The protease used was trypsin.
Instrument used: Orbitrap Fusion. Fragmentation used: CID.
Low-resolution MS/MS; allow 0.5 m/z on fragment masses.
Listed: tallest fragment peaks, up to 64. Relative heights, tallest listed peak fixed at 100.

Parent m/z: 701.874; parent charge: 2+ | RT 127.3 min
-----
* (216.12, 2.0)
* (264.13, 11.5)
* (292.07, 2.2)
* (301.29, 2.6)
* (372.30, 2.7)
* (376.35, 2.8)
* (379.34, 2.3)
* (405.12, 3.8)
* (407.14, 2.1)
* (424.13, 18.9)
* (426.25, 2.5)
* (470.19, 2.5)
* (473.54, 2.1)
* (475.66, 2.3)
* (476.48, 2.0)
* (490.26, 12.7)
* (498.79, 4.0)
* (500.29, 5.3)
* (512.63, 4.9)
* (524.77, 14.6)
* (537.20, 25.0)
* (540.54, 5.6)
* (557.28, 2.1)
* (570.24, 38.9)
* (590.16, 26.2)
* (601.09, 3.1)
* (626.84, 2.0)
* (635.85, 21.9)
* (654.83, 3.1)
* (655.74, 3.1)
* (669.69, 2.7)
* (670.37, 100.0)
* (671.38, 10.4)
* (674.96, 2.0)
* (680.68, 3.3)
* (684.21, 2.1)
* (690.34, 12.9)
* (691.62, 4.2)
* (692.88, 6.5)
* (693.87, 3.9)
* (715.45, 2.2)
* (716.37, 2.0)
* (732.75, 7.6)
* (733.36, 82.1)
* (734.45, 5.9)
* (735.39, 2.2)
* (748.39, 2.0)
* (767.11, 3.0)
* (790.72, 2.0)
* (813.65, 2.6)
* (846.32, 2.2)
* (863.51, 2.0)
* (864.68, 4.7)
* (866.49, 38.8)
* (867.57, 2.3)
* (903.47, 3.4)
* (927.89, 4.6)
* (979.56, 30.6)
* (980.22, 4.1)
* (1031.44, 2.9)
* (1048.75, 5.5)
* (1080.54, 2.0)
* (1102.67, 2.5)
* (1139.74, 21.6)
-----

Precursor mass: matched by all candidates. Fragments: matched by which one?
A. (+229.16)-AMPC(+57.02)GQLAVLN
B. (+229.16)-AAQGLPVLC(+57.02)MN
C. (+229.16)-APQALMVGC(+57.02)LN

(+229.16)-AAQGLPVLC(+57.02)MN, candidate B.

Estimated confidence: 99%
Peak assignments: {"670.37": "b5", "733.36": "y6", "866.49": "b7", "979.56": "b8", "537.20": "y4", "1139.74": "b9", "424.13": "y3", "264.13": "y2", "671.38": "b5 iso1", "692.88": "prec-H2O^2", "734.45": "y6 iso1", "500.29": "b3", "903.47": "y8", "1031.44": "y9", "372.30": "b2", "301.29": "b1", "1102.67": "y10", "867.57": "b7 iso1", "846.32": "y7", "407.14": "y3-NH3", "557.28": "b4"}